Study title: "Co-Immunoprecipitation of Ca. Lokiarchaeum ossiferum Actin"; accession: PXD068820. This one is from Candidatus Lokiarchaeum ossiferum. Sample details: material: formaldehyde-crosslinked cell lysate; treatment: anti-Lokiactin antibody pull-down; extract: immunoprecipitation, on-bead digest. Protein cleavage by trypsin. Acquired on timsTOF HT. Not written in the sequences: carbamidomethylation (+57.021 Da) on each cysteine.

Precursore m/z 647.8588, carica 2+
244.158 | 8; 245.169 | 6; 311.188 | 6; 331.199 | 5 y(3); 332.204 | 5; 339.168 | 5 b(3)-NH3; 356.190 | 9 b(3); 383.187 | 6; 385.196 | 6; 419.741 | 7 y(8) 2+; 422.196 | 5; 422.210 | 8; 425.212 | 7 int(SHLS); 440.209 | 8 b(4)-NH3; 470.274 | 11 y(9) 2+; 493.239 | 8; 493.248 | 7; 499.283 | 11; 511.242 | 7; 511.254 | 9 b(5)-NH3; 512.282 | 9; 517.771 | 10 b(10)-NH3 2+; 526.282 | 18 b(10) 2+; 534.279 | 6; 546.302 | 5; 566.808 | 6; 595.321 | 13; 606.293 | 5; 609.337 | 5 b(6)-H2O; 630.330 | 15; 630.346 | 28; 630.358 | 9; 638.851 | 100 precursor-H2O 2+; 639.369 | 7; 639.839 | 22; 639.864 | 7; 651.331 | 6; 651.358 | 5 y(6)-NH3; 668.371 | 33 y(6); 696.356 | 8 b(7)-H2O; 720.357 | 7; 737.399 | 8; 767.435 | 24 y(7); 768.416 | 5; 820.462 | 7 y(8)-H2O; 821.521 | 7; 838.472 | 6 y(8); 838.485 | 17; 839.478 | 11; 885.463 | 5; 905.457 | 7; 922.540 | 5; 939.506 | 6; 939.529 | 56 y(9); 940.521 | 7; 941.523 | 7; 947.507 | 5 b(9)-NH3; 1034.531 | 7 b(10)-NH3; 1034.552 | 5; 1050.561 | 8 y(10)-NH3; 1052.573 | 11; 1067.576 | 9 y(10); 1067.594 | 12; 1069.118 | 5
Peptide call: QVQTAVSHLSPK (prob. 99%)
Modified residues: none; Elemental formula: C56H95N17O18; Precursor error: -0.8 ppm; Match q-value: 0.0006; Source protein: PIN domain-containing protein (NEF87_001408, A0ABY6HP72); Protein positions: 427-438; Taxon: Candidatus Lokiarchaeum; Stretches of unproven order: Q1-V2, S7-L9, P11-K12